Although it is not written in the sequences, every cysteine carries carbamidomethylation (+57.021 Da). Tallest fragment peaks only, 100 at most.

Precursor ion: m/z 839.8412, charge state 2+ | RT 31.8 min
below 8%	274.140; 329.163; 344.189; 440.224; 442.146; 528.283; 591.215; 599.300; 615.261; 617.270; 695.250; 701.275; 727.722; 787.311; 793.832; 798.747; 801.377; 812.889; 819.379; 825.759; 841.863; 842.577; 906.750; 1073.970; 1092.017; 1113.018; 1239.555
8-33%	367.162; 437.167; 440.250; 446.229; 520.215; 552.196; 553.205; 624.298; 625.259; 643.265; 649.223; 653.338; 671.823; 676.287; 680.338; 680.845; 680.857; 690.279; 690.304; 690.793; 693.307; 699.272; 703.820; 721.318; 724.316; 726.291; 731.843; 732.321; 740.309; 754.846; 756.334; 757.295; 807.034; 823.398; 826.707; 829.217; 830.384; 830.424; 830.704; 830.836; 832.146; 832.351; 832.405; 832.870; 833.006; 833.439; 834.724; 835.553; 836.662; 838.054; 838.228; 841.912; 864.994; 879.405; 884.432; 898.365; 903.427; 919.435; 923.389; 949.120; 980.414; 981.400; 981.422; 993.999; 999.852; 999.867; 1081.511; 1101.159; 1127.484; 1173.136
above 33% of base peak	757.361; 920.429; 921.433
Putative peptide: no confident match

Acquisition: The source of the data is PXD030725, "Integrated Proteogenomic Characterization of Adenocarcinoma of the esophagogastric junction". organism=Homo sapiens. Sample details: material: esophagogastric junction tissue. Protease: trypsin. Measurements were performed with autoflex as the instrument.